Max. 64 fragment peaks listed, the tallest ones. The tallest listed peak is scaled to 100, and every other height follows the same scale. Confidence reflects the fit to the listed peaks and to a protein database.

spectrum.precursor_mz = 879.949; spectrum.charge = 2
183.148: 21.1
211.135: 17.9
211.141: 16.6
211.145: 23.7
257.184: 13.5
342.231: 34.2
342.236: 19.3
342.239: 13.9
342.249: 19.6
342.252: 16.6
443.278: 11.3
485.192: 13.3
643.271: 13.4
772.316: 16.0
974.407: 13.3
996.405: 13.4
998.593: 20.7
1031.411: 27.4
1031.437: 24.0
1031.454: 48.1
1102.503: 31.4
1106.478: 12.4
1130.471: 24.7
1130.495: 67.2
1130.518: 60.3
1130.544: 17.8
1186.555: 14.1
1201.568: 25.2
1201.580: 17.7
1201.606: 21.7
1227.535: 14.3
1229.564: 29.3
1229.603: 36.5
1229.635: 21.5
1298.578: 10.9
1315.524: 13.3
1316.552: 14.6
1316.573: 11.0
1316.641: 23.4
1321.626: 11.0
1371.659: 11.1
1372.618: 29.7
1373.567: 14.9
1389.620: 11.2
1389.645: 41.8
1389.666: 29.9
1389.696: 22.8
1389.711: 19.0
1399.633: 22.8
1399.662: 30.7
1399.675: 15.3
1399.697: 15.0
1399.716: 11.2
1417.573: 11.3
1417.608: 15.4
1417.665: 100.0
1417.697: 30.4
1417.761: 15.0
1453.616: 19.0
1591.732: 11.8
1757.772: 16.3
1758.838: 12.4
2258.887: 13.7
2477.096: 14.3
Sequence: RNDQEETTGVVSTPLI
Match confidence: 0.99
Mods: none
Chemical formula: C73H123N21O29
Monoisotopic mass: 1757.8796 Da
Intensity explained: 30%
Cleavages seen: 8 of 15
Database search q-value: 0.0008
Protein: HLA class II histocompatibility antigen, DQ beta 1 chain (HLA-DQB1, P01920)
Residues: 165-180
Taxon: Homo sapiens
Residues whose order the peaks leave open: R1-E5, P14-I16
Fragment ions: y3+ 342.24, y4+ 443.28, b5+ 643.27, b6+ 772.32, b8+ 974.41, b9+ 1031.44, a10+ 1102.50, b10+ 1130.52, a11+ 1201.57, b11+ 1229.56, b12-H2O+ 1298.58, b12+ 1316.57, a13+ 1389.65, b13-H2O+ 1399.63, b13+ 1417.67

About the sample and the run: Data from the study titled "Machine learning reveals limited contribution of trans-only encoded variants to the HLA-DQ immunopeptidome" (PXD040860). Origin (species): Homo sapiens. Sample conditions: run type: fraction series; strain: IHW09052; material: HLA-homozygous B lymphoblastoid cells; medium: RPMI with 15% fetal bovine serum and sodium pyruvate; extract: HLA-DQ-bound peptides (SPVL3 antibody affinity eluate); fraction: RP-HPLC fraction 22. Digestion enzyme: none used. The spectra were recorded on TripleTOF 5600.